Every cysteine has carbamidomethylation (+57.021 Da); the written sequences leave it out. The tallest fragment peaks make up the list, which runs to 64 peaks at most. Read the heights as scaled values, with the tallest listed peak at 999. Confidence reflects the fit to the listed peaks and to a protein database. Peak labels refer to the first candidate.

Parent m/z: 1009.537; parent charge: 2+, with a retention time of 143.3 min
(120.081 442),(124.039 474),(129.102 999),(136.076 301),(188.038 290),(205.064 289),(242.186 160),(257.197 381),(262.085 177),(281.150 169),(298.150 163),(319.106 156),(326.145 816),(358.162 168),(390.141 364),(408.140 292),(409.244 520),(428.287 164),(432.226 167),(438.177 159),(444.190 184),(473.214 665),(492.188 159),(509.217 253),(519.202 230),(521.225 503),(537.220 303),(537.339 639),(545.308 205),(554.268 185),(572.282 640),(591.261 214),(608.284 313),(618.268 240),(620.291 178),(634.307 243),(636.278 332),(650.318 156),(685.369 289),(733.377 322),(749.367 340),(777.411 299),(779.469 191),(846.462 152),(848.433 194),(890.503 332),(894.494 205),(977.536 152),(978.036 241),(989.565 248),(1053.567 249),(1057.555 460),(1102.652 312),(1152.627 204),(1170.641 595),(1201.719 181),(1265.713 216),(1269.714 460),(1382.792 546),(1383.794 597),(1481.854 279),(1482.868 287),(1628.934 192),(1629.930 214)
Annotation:
* 326.145 = b5-CH4SO
* 473.214 = b6-CH4SO
* 572.282 = b7-CH4SO
* 537.339 = y4
* 1383.794 = y11 isotope
* 1170.641 = y9
* 1382.792 = y11
* 409.244 = y3
* 521.225 = int(LYDE)
* 1269.714 = y10
* 1057.555 = y8
* 120.081 = imm F
* 390.141 = b5
* 749.367 = b8
* 636.278 = b7
* 608.284 = a7
* 537.220 = b6
* 136.076 = imm Y
* 408.140 = int(YDE)
* 685.369 = b8-CH4SO
* 205.064 = b2
* 1482.868 = y12 isotope
* 1481.854 = y12
* 509.217 = a6
* 978.036 = precursor-CH4SO 2+ isotope
* 618.268 = b7-H2O
* 519.202 = b6-H2O
* 1629.930 = y13 isotope
* 894.494 = y7
* 1152.627 = y9-H2O
* 848.433 = b9
* 1628.934 = y13
* 779.469 = y6
* 262.085 = b3
* 281.150 = y2
* 358.162 = int(DEI)
* 319.106 = b4
* 977.536 = precursor-CH4SO 2+
Possible identities:
1. GM[Oxidation]GGAFVLVLYDEIKKYV [99%]
Modified residues: oxidation on M2
Formula: C95H148N20O26S
Calculated monoisotopic mass: 2017.0594 Da
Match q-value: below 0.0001
Protein: ADP/ATP translocase 1 (Slc25a4, P48962)
Residues: 281-298
Organism: Mus musculus
Residues the ladder does not order: G1-M2, E13-I14, Y17-V18

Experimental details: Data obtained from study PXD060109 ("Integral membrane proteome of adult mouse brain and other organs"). The sample was sourced from Mus musculus. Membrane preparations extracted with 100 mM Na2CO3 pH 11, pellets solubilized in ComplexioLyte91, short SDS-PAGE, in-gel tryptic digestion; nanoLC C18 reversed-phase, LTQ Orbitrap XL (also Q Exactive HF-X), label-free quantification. Recorded for this sample: genotype: wild type; material: skeletal muscle; extract: integral membrane fraction (carbonate-extracted); time: adult. The protease used was trypsin.